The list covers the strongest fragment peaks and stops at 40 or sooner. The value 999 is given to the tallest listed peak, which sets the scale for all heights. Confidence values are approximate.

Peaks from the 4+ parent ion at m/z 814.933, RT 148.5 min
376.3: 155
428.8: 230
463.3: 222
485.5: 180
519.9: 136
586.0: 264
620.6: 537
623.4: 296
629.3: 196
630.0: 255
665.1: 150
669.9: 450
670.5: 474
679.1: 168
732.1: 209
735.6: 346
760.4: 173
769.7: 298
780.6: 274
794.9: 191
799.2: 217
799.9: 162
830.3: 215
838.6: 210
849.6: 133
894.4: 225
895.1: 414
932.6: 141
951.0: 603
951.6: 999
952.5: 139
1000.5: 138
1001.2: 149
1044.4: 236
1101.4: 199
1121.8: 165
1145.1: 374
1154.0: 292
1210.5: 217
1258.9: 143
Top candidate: [+229.1629]-VQHM[+15.9949]DLSNSVIEVSTLHGILSQC[+57.0215]SK[+229.1629] 99%
Chemical formula: C133[13C]8H236N36[15N]2O45S2
Calculated monoisotopic mass: 3255.6997 Da
Share of listed intensity explained: 68%
Bond coverage: 16 of 24
Protein: S-phase kinase-associated protein 2 (SKP2, Q13309)
Position in protein: 183-207
Species: Homo sapiens
Order not fixed by the main ion series: V1-D5, S14-H17, S21-Q22
Peak labels:
376.3 → y1
428.8 → b5 2+
463.3 → y2
485.5 → b6 2+
586.0 → b8 2+
623.4 → y3
629.3 → b9 2+
679.1 → b10 2+
732.1 → b18 3+
735.6 → b11 2+
769.7 → b19 3+
780.6 → y12 2+
799.9 → b12 2+
830.3 → y13 2+
838.6 → y5
849.6 → b13 2+
894.4 → y14 2+
951.0 → y15 2+
951.6 → y6
952.5 → y6 13C
1044.4 → y17 2+
1101.4 → y18 2+
1121.8 → y8
1145.1 → y19 2+
1154.0 → b19 2+
1210.5 → b20 2+
1258.9 → y21 2+ or y9

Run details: Taxon: Homo sapiens. Experimental condition: run type: fraction series; strain: Jurkat; material: cells; health: T-cell acute lymphoblastic leukemia cell line; time: 4 hours; tmt channels: vehicle (DMSO) x3, ALV1 1 µM, ALV2 1 µM; fraction: 22. Protein cleavage by trypsin. Note that the data were acquired on Orbitrap Fusion Lumos with CID fragmentation. The fragment scans are low resolution (about ±0.5 m/z).